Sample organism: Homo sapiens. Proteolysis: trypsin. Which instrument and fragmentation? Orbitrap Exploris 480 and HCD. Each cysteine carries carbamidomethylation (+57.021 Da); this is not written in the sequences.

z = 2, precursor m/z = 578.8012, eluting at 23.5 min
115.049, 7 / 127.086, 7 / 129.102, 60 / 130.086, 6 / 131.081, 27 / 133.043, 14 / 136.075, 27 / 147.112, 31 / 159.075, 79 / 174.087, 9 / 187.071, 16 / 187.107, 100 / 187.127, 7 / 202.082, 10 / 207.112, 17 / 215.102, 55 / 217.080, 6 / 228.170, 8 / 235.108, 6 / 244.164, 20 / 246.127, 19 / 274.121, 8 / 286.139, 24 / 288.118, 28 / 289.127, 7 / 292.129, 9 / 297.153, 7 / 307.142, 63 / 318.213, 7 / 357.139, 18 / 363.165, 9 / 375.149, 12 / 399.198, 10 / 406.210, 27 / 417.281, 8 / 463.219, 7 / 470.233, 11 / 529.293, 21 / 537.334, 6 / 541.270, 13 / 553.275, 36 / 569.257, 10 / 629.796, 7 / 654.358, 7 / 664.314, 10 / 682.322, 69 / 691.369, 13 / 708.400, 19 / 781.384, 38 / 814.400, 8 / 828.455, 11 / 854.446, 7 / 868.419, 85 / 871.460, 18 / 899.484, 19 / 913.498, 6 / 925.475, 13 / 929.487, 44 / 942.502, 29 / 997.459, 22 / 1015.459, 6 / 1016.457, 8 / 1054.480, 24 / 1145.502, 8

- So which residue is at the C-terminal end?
  Lysine (K).

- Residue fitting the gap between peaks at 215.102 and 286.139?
  The step is 71.037; alanine (A) has residue mass 71.037 and matches it.

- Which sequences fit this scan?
    DVAYQYVK[+43.0058]K (0.90)

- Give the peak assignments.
  129.102 is y1-H2O, 130.086 is y1-NH3, 136.075 is Y immonium, 147.112 is y1, 187.107 is a2, 215.102 is b2, 286.139 is b3, 318.213 is y2, 363.165 is internal AYQ, 417.281 is y3, 691.369 is y5-NH3, 708.400 is y5, 854.446 is y6-NH3, 871.460 is y6, 925.475 is y7-NH3, 942.502 is y7

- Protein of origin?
  Single-stranded DNA-binding protein, mitochondrial (SSBP1, Q04837), residues 96 to 104.

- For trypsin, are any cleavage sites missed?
  None were missed.

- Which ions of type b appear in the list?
  b2 and b3.